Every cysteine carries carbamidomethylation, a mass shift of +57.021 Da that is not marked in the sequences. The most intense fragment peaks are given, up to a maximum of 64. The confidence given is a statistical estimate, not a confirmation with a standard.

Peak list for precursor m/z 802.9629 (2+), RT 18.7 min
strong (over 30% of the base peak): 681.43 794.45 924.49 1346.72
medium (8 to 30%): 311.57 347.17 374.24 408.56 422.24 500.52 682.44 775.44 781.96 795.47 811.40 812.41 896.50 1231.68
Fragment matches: y3 at 374.24, y6 at 681.43, b8 at 811.40, b9 at 924.49, b12 at 1231.68, a9 at 896.50, precursor-NH3²⁺ at 794.45, internal PPLN at 422.24, b8 13C at 812.41
Possible sequences: {"[Carbamyl]-IEGRPGASLPPLNLK": 0.30, "none of these": 0.70}

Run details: Sample source (organism): Mus musculus. Sample conditions: strain: EB5 mouse embryonic stem cells expressing biotinylated dCas9; material: soluble chromatin; treatment: control guide RNA targeting Gal4 binding sequence (gRNA4); extract: streptavidin affinity purification, on-bead trypsin digestion. Proteolysis: trypsin. Instrument: Q Exactive, HCD.